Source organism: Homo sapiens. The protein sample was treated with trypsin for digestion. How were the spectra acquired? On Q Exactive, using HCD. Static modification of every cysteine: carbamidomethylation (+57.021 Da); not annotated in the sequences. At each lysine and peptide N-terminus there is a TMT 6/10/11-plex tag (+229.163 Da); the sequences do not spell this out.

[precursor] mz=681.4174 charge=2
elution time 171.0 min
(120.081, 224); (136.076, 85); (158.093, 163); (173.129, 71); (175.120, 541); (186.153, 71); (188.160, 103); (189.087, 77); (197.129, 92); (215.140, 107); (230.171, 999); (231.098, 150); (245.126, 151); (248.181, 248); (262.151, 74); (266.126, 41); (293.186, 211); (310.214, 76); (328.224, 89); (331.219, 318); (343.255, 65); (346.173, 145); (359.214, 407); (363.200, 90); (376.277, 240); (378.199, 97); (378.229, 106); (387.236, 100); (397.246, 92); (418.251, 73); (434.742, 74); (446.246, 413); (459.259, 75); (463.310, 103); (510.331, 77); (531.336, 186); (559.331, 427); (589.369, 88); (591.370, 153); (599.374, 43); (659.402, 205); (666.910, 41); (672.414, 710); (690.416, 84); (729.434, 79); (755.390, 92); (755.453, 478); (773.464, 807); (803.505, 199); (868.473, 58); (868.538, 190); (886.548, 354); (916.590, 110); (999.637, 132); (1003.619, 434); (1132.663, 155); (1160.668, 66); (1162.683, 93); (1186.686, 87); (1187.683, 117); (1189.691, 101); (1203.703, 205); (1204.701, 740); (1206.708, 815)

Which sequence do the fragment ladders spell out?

Precursor m/z 681.4174, charge 2+, neutral mass 1360.820 Da.

With water plus a proton (19.018) as the starting point, the y ladder from the C-terminus reads:
y1 175.120: +156.102 = R
y2 262.151: +87.031 = S
y3 363.200: +101.049 = T
y5 589.369: +226.169 = perhaps L/I + L/I
y6 690.416: +101.047 = T
y7 803.505: +113.089 = L/I
y8 916.590: +113.085 = L/I
y9 1003.619: +87.029 = S
Spacing between the final y ion and MH+: 358.21 = E with the terminal +229.16

b series, read from the N-terminus, beginning at a proton (1.007):
b1 359.214: +358.207 = E with the terminal +229.16
b2 446.246: +87.032 = S
b3 559.331: +113.085 = L/I
b4 672.414: +113.083 = L/I
b5 773.464: +101.050 = T
b6 886.548: +113.084 = L/I
b7 999.637: +113.089 = L/I
MH+ less water exceeds the last b ion by 344.18, corresponding to an unassigned stretch

The match is ESILTLLTSR (calculated mass 1360.813 Da). Note that the steps do not separate L from I.

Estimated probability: 90%
Peaks accounted for: 158.093 y(1)-NH3, 175.120 y(1), 189.087 int TS, 197.129 int LT-H2O, 215.140 int LT, 230.171 intact tag, 245.126 y(2)-NH3, 262.151 y(2), 310.214 int ILT-H2O, 328.224 int ILT, 331.219 a(1), 346.173 y(3)-NH3, 359.214 b(1), 363.200 y(3), 418.251 a(2), 446.246 b(2), 459.259 y(4)-NH3, 531.336 a(3), 559.331 b(3), 589.369 y(5), 672.414 b(4), 690.416 y(6), 755.453 b(5)-H2O, 773.464 b(5), 803.505 y(7), 868.538 b(6)-H2O, 886.548 b(6), 916.590 y(8), 999.637 b(7), 1003.619 y(9)